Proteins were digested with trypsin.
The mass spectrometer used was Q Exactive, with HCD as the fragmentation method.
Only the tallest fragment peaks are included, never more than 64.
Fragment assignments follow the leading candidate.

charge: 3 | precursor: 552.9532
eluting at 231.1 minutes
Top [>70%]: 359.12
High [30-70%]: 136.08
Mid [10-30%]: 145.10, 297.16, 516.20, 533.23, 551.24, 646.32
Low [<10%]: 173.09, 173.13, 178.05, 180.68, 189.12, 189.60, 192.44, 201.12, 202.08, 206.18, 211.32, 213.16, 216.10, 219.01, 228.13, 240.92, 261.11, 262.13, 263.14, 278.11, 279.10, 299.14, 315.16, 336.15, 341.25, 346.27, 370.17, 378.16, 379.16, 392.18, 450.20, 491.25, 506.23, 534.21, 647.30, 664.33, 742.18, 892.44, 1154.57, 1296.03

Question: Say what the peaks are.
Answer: imm(Y) (136.08), a2 (145.10), b2 (173.09), y2 (189.12), internal-INS-H2O (297.16), internal-INS (315.16), b3 (336.15), internal-DYV (378.16), internal-YNT (379.16), internal-LDY (392.18), b4 (450.20), internal-LDYV (491.25), b5-H2O (533.23), b5 (551.24), b6-H2O (646.32), b6-NH3 (647.30), b6 (664.33), b8 (892.44), b10 (1154.57)

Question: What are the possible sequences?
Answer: TAYNTLLDYVINSLG (99%)